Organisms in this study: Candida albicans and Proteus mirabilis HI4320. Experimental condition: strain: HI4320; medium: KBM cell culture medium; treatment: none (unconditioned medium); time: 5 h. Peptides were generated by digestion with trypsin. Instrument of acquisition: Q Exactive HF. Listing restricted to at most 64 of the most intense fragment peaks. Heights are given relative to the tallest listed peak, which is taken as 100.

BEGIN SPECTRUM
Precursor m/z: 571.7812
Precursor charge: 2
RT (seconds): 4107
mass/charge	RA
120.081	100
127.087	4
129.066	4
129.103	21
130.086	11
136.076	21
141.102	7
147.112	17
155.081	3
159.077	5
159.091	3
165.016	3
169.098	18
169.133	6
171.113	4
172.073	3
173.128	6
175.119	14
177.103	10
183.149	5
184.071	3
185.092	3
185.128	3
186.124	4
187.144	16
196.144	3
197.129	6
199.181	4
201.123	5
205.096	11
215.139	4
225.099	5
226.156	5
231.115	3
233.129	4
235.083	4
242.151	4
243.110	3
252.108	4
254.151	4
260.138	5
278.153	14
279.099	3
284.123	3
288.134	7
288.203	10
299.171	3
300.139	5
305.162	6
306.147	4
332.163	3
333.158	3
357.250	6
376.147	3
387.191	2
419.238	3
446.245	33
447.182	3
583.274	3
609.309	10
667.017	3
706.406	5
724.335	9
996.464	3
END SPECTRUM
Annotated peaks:
  147.112 y1 +K
  278.153 y2 +M
  446.245 y4 +PA
  609.309 y5 +Y
  305.162 y5²⁺
  724.335 y6 +D
  205.096 b2 +FG
  306.147 b3 +T
  996.464 b9
  129.103 y1-H2O
  130.086 y1-NH3
  332.163 y3-NH3
  288.134 b3-H2O
  177.103 a2
  141.102 int(PA-CO)
  159.077 int(GT)
  169.098 int(PA)
  187.144 int(TL-CO)
  197.129 int(TL-H2O)
  215.139 int(TL)
  279.099 int(DY)
  300.139 int(PAM)
  387.191 int(GTLD)
  120.081 imm(F)
  136.076 imm(Y)
Ranking:
#1 FGTLDYPAMK: high, 99%
Matched intensity: 68%
Bonds covered: 7 of 9
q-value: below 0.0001
Species: Proteus mirabilis
Neutral mass: 1141.548 Da